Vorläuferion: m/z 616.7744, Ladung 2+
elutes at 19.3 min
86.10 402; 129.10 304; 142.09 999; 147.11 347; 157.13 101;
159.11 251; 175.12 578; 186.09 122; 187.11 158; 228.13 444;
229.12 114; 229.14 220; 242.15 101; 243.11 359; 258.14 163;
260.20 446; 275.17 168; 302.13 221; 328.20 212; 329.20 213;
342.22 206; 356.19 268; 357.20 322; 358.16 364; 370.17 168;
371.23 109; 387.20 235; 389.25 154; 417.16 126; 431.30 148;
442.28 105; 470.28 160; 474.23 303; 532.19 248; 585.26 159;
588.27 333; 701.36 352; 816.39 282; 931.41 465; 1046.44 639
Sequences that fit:
1. K[Carboxymethyl]DDDLNSPDR (likely, 75%)
Neutral mass: 1231.534 Da
Annotation: 86.10: Imm-L/I | 159.11: a1 | 175.12: y1 | 228.13: int. LN | 229.12: int. DL | 302.13: b2 | 370.17: y3-NH3 | 387.20: y3 | 417.16: b3 | 474.23: y4 | 532.19: b4 | 588.27: y5 | 701.36: y6 | 816.39: y7 | 931.41: y8 | 1046.44: y9

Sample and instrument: Species in the dataset: Caenorhabditis elegans and Homo sapiens. Peptides were generated by digestion with trypsin. MS2 spectra: HCD, acquired on Q Exactive HF.